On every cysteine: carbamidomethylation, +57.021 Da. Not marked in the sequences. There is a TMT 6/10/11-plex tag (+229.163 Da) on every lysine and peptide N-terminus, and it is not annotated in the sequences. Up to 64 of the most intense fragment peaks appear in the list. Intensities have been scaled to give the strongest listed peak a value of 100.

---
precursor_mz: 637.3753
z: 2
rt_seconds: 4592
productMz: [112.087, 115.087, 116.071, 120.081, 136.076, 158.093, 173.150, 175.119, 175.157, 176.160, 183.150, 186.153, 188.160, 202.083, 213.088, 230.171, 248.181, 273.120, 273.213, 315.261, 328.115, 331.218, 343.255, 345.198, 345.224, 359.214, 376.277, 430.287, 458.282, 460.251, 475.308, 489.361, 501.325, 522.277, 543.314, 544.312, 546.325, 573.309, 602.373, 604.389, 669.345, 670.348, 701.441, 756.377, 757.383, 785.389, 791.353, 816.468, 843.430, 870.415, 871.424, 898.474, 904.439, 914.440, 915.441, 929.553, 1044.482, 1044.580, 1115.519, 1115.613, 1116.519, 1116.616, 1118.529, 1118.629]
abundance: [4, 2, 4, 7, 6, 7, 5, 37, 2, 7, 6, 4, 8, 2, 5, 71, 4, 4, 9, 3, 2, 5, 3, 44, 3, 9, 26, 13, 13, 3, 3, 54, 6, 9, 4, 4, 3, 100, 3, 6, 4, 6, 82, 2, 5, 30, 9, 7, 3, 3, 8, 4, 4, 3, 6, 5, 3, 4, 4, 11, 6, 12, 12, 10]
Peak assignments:
internal-DP 213.088
cleaved tag 230.171
internal-DPD 328.115
b1+ 345.198
y1+ 376.277
a2+ 430.287
b2+ 458.282
y2+ 489.361
b3+ 573.309
y3+ 604.389
y4+ 701.441
b5+ 785.389
y5+ 816.468
b6+ 898.474
y6+ 929.553
First choice: DIDPDLK
Assignment confidence: 0.99
Elemental formula: C51[13C]8H98N10[15N]2O18
Intensity explained: 61%
Bonds covered: 6 of 6
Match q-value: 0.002
From protein: V-type proton ATPase subunit d (VMA6, P32366)
Location: 232-238
Precursor neutral mass: 1272.736 Da
Specificity: one end was not made by the enzyme
Order not fixed by the main ion series: none

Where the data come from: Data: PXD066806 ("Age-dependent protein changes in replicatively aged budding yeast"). Sampled organism(s): Saccharomyces cerevisiae. The study asks which nuclear proteins change in abundance in the earliest stages of replicative aging in budding yeast. Nuclei from young daughter cells (about 0-2 generations) and moderately aged mother cells (about 6-7 generations) from mini-chemostat aging devices were compared by TMT proteomics, with 5 biological replicates per group multiplexed together. Conditions of this sample: strain: BY4743 (diploid); material: isolated nuclei. The protease used was trypsin. Source instrument: Q Exactive.